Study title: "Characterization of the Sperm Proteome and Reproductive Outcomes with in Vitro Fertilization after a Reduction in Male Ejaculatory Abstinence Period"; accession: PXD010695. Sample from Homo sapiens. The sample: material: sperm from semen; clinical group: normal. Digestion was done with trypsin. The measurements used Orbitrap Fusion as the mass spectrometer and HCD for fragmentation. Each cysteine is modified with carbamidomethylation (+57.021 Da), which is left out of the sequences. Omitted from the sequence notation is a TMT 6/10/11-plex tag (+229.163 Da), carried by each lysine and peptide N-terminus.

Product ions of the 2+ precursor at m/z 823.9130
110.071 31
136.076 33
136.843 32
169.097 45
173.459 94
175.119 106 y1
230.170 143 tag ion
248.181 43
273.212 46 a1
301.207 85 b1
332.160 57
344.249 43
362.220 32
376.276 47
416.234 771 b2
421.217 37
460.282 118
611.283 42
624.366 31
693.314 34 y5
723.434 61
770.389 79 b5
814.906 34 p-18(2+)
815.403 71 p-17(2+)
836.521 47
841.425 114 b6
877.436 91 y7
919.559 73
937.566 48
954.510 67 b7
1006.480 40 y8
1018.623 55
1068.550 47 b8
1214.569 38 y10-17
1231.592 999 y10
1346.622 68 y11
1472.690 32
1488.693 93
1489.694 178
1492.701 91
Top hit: ADPQEAINCLMR (almost certain)
Calculated mass: 1645.8119 Da
Error: -0.3 ppm
Share of listed intensity explained: 68%
Bonds covered: 8 of 11
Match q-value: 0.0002
From protein: Alpha-soluble NSF attachment protein (NAPA, P54920)
Species: Homo sapiens
Residues whose order the peaks leave open: P3-Q4, C9-M11